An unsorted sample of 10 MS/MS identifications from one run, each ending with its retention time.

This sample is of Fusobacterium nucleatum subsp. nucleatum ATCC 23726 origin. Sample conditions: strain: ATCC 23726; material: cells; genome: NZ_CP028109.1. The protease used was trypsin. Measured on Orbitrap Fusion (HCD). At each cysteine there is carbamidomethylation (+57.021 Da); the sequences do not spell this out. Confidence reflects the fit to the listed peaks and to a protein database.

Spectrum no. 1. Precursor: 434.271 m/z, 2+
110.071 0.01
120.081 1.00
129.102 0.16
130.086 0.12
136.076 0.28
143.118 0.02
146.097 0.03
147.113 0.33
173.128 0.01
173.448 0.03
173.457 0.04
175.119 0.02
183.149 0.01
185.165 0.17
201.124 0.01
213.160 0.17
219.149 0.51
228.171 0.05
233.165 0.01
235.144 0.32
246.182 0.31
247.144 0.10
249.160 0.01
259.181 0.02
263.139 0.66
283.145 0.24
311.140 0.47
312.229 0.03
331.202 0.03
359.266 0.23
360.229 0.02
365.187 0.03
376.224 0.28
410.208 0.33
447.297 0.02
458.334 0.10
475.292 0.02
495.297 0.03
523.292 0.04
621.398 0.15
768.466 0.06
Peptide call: VFYVLVK
ID confidence: 99%
Fragment assignments: {"120.08": "imm. F", "129.10": "y1-H2O", "130.09": "y1-NH3", "136.08": "imm. Y", "147.11": "y1", "185.17": "internal VL-CO", "213.16": "internal VL", "219.15": "a2", "228.17": "y2-H2O", "235.14": "internal YV-CO", "246.18": "y2", "247.14": "b2", "263.14": "internal YV", "283.15": "internal FY-CO", "311.14": "internal FY", "312.23": "internal VLV", "359.27": "y3", "376.22": "y6-NH3^2", "410.21": "b3", "458.33": "y4", "475.29": "internal YVLV", "523.29": "internal FYVL", "621.40": "y5", "768.47": "y6"}
tR = 82.8 min

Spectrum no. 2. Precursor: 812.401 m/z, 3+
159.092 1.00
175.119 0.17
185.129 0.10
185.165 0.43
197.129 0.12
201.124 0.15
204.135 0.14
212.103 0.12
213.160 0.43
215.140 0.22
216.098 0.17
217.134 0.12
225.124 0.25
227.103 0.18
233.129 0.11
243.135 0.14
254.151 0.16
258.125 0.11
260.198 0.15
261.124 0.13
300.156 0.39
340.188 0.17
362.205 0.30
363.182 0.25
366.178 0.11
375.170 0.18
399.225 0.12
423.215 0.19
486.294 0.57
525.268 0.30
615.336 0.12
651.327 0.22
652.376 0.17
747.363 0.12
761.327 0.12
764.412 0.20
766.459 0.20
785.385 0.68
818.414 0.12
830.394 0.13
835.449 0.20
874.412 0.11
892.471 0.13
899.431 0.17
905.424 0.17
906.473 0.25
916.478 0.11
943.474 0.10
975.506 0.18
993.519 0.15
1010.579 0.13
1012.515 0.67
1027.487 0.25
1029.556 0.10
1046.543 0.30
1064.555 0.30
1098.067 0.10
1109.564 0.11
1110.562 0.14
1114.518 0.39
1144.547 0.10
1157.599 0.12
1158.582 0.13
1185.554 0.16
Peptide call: WVHLDIAGTAWASGANPYYSQK
ID confidence: 99%
Fragment assignments: {"159.09": "imm. W", "216.10": "internal ASG", "300.16": "internal DIA", "362.21": "y3", "366.18": "internal HLD", "375.17": "internal NPY", "423.22": "b3", "525.27": "y4", "651.33": "b5", "764.41": "b6", "785.39": "y6", "835.45": "b7", "892.47": "b8", "899.43": "y7", "975.51": "b9-H2O", "993.52": "b9", "1027.49": "y9", "1046.54": "b10-H2O", "1064.56": "b10", "1114.52": "y10", "1185.55": "y11"}
tR = 101.5 min

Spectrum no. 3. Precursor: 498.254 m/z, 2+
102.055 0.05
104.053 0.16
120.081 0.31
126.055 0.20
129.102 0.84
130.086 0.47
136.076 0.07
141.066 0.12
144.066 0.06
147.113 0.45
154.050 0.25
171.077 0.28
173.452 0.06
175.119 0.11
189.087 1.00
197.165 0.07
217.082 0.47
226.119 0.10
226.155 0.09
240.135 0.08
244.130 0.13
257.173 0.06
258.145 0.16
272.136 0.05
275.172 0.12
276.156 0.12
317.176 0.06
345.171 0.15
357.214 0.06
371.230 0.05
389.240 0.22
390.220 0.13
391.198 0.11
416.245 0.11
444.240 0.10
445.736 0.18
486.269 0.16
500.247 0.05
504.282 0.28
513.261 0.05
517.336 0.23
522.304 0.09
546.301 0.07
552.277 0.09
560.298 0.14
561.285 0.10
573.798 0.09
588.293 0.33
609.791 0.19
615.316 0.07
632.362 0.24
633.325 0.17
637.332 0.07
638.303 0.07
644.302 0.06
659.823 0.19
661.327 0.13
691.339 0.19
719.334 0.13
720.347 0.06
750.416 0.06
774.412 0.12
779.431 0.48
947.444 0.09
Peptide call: SEFDKLEK
ID confidence: 99%
Fragment assignments: {"102.06": "imm. E", "120.08": "imm. F", "129.10": "y1-H2O", "130.09": "y1-NH3", "147.11": "y1", "189.09": "a2", "217.08": "b2", "244.13": "internal DK", "258.15": "y2-H2O", "276.16": "y2", "357.21": "internal DKL", "371.23": "y3-H2O", "389.24": "y3", "390.22": "y6^2", "391.20": "internal FDK", "445.74": "y7-H2O^2", "504.28": "internal FDKL", "517.34": "y4", "632.36": "y5", "779.43": "y6"}
tR = 45.8 min

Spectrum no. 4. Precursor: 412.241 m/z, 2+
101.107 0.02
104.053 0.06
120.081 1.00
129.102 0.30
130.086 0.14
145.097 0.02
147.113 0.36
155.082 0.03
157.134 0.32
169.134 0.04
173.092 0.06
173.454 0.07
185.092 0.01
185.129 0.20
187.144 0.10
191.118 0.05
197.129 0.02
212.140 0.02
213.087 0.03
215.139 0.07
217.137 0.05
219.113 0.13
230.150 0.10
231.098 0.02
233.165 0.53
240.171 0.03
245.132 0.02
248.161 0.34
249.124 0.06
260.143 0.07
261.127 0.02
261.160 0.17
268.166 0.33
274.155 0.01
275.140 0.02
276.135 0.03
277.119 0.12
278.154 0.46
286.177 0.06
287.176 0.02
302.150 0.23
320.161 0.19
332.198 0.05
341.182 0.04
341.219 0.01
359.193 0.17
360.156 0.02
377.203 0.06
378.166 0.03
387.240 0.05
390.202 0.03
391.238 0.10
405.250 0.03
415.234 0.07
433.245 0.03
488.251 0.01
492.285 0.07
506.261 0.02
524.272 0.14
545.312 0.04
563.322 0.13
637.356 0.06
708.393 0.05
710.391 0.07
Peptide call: LFATIMK
ID confidence: 99%
Fragment assignments: {"101.11": "imm. K", "104.05": "imm. M", "120.08": "imm. F", "129.10": "y1-H2O", "130.09": "y1-NH3", "145.10": "internal AT-CO", "147.11": "y1", "155.08": "internal AT-H2O", "173.09": "internal AT", "187.14": "internal TI-CO", "191.12": "internal FA-CO", "197.13": "internal TI-H2O", "215.14": "internal TI", "217.14": "internal IM-CO", "219.11": "internal FA", "233.17": "a2", "245.13": "internal IM", "260.14": "y2-H2O", "261.13": "y2-NH3", "261.16": "b2", "268.17": "internal ATI-H2O", "278.15": "y2", "286.18": "internal ATI", "302.15": "internal FAT-H2O", "320.16": "internal FAT", "332.20": "b3", "391.24": "y3", "405.25": "a4", "415.23": "b4-H2O", "433.25": "b4", "492.29": "y4", "545.31": "y5-H2O", "563.32": "y5", "710.39": "y6"}
tR = 73.6 min

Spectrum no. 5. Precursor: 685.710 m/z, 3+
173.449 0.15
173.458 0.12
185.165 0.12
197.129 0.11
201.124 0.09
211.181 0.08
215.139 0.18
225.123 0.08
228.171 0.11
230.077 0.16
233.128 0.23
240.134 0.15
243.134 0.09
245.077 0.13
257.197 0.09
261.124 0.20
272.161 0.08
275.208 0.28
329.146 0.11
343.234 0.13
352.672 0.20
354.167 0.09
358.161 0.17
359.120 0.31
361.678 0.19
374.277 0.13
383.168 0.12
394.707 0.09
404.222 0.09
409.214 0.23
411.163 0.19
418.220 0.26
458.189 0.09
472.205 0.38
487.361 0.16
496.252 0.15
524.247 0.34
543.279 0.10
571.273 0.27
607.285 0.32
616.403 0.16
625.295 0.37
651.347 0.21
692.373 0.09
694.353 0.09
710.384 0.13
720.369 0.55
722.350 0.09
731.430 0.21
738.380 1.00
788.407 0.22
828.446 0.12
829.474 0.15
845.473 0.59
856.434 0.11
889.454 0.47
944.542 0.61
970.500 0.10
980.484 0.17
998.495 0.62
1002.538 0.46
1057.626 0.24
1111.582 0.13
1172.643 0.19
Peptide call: GTDHITLPYIVNDELVKK
ID confidence: 99%
Fragment assignments: {"197.13": "internal IT-H2O", "215.14": "internal IT", "225.12": "internal EL-H2O", "228.17": "internal VK", "230.08": "internal ND", "233.13": "internal PY-CO", "243.13": "internal EL", "245.08": "internal DE", "257.20": "y2-H2O", "261.12": "internal PY", "275.21": "y2", "329.15": "internal VND", "358.16": "internal DEL", "359.12": "internal NDE", "374.28": "y3", "383.17": "a4", "409.21": "b8-H2O^2", "411.16": "b4", "418.22": "b8^2", "458.19": "internal VNDE", "472.21": "internal NDEL", "487.36": "y4", "496.25": "a5", "524.25": "b5", "607.29": "b6-H2O", "616.40": "y5", "625.30": "b6", "710.38": "a7", "720.37": "b13^2", "731.43": "y6", "738.38": "b7", "828.45": "y7-NH3", "845.47": "y7", "944.54": "y8", "970.50": "a9", "980.48": "b9-H2O", "998.50": "b9", "1057.63": "y9", "1111.58": "b10"}
tR = 92.4 min

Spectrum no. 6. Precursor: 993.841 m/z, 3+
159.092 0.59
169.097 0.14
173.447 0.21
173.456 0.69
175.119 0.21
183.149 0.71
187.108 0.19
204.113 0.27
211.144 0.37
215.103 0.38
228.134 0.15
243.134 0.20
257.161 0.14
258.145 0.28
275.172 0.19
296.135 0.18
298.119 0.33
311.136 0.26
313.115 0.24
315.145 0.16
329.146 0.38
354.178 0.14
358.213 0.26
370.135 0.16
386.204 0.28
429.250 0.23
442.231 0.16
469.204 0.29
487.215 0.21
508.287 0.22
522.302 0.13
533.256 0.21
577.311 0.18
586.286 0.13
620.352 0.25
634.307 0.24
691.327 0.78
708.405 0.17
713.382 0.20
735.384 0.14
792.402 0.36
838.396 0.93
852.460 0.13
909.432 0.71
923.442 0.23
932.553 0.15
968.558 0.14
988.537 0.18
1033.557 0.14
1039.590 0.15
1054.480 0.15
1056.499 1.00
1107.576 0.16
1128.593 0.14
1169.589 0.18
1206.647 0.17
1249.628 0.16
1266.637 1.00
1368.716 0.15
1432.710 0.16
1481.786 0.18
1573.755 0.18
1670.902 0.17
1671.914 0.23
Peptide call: VDGGTGVILSAHVSLGSYPIFAFGTEEQK
ID confidence: 99%
Fragment assignments: {"183.15": "internal PI-CO", "187.11": "a2", "211.14": "internal PI", "215.10": "b2", "257.16": "y2-H2O", "258.15": "y2-NH3", "275.17": "y2", "296.14": "internal SAH", "311.14": "b4-H2O", "329.15": "b4", "358.21": "internal PIF", "386.20": "y3-H2O", "429.25": "internal PIFA", "469.20": "b6-H2O", "487.22": "b6", "533.26": "y4", "586.29": "b7", "634.31": "y5", "691.33": "y6", "838.40": "y7", "909.43": "y8", "1056.50": "y9", "1107.58": "b12", "1169.59": "y10", "1206.65": "b13", "1266.64": "y11", "1573.76": "y14"}
tR = 119.3 min

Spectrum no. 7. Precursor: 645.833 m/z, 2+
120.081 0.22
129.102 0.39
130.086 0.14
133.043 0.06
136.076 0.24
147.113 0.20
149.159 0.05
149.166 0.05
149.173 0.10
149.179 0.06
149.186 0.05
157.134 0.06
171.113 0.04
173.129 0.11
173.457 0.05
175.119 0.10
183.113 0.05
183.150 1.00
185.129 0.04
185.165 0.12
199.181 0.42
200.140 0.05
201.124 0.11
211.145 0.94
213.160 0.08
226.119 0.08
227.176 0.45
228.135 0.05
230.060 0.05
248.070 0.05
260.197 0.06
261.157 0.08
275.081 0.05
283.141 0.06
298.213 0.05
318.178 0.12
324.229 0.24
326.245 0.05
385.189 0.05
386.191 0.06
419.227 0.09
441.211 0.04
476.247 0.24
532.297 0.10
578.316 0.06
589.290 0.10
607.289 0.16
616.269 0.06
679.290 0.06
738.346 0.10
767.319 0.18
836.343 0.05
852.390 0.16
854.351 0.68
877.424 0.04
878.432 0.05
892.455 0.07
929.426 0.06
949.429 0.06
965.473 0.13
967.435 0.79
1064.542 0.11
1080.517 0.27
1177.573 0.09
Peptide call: IPIISCMGTGNK
ID confidence: 99%
Fragment assignments: {"129.10": "y1-H2O", "130.09": "y1-NH3", "133.04": "imm. C(cam)", "147.11": "y1", "173.13": "internal IS-CO", "183.11": "internal IS-H2O", "183.15": "a2", "199.18": "internal II-CO", "201.12": "internal IS", "211.15": "b2", "227.18": "internal II", "230.06": "internal SC-H2O", "248.07": "internal SC", "261.16": "y2", "318.18": "y3", "324.23": "b3", "419.23": "y4", "476.25": "y5", "589.29": "y11^2", "607.29": "y6", "767.32": "y7", "836.34": "y8-H2O", "854.35": "y8", "949.43": "y9-H2O", "967.44": "y9", "1080.52": "y10", "1177.57": "y11"}
tR = 77.4 min

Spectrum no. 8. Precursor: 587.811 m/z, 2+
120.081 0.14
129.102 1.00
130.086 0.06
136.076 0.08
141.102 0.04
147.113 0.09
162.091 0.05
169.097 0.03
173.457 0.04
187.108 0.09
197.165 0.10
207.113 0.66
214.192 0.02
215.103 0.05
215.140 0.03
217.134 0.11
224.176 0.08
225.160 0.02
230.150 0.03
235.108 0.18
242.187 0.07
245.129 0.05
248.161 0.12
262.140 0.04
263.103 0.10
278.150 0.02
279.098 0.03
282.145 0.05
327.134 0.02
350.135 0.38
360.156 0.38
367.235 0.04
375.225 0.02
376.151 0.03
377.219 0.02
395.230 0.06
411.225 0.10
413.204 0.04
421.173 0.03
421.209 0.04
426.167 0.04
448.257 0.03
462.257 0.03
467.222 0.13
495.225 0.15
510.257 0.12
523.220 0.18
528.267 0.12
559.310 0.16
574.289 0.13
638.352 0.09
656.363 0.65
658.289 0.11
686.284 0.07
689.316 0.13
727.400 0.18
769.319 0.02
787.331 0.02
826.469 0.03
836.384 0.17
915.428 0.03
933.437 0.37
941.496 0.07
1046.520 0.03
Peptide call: KLPFDYYTK
ID confidence: 99%
Fragment assignments: {"120.08": "imm. F", "129.10": "y1-H2O", "130.09": "y1-NH3", "136.08": "imm. Y", "147.11": "y1", "214.19": "a2", "224.18": "b2-H2O", "225.16": "b2-NH3", "230.15": "y2-H2O", "242.19": "b2", "248.16": "y2", "360.16": "internal PFD", "411.23": "y3", "426.17": "internal FDY", "467.22": "y7^2", "523.22": "internal PFDY", "574.29": "y4", "686.28": "internal PFDYY", "689.32": "y5", "787.33": "internal PFDYYT", "836.38": "y6", "915.43": "y7-H2O", "933.44": "y7", "1046.52": "y8"}
Probably co-isolated: SFDVAPPSIDK [z=2] - b2 235.11, y2 262.14, b3 350.14, y3 375.23, y4 462.26, y5 559.31, y6 656.36, y7 727.40, y8 826.47, y9 941.50
tR = 72.1 min

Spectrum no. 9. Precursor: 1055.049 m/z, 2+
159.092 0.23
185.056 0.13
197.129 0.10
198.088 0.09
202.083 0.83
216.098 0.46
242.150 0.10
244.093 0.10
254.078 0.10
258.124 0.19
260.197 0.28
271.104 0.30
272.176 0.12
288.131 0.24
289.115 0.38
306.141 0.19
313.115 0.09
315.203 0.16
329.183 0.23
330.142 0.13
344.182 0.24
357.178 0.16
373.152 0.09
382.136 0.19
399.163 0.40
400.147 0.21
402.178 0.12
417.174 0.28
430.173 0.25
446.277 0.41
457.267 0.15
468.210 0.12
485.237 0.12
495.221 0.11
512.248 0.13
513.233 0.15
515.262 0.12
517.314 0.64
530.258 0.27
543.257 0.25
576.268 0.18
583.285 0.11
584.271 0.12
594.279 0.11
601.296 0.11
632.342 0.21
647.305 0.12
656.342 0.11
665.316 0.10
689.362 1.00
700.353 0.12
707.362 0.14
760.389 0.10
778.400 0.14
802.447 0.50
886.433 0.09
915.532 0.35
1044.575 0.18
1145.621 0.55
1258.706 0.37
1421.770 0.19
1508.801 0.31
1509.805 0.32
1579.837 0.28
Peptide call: SNSQLASYITELIGDAWIK
ID confidence: 99%
Fragment assignments: {"159.09": "imm. W", "185.06": "b2-NH3", "198.09": "internal SQ-H2O", "202.08": "b2", "216.10": "internal SQ", "242.15": "internal QL", "244.09": "internal GDA", "258.12": "internal AW", "260.20": "y2", "271.10": "b3-H2O", "289.12": "b3", "329.18": "internal SQL", "330.14": "internal NSQ", "344.18": "internal ITE", "357.18": "internal IGDA", "373.15": "internal DAW", "399.16": "b4-H2O", "400.15": "b4-NH3", "417.17": "b4", "430.17": "internal GDAW", "446.28": "y3", "457.27": "internal ITEL", "512.25": "b5-H2O", "513.23": "b5-NH3", "517.31": "y4", "530.26": "b5", "583.29": "b6-H2O", "584.27": "b6-NH3", "601.30": "b6", "632.34": "y5", "689.36": "y6", "802.45": "y7", "915.53": "y8", "1044.58": "y9", "1145.62": "y10", "1258.71": "y11", "1421.77": "y12", "1508.80": "y13", "1509.81": "y13+i", "1579.84": "y14"}
tR = 132.7 min

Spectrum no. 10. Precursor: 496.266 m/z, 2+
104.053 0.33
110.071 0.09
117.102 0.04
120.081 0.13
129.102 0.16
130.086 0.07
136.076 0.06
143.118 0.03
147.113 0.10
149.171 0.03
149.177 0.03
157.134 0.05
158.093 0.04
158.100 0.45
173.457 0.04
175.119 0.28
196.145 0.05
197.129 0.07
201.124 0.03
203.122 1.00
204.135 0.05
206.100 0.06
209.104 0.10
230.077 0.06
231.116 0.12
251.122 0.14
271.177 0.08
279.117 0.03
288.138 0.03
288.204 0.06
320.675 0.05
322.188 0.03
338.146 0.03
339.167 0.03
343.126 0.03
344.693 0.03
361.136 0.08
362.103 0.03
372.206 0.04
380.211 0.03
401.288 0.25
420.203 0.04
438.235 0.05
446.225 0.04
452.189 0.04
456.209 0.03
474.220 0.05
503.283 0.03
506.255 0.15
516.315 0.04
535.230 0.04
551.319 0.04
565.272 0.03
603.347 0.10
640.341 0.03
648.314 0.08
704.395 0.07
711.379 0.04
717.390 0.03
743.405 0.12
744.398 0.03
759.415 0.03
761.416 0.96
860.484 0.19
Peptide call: MVGTSDIIR
ID confidence: 99%
Fragment assignments: {"104.05": "imm. M", "158.09": "y1-NH3", "175.12": "y1", "203.12": "a2", "231.12": "b2", "271.18": "y2-NH3", "288.14": "b3", "288.20": "y2", "361.14": "internal GTSD", "372.21": "y7-H2O^2", "401.29": "y3", "516.32": "y4", "603.35": "y5", "704.40": "y6", "743.41": "y7-H2O", "761.42": "y7", "860.48": "y8"}
tR = 60.6 min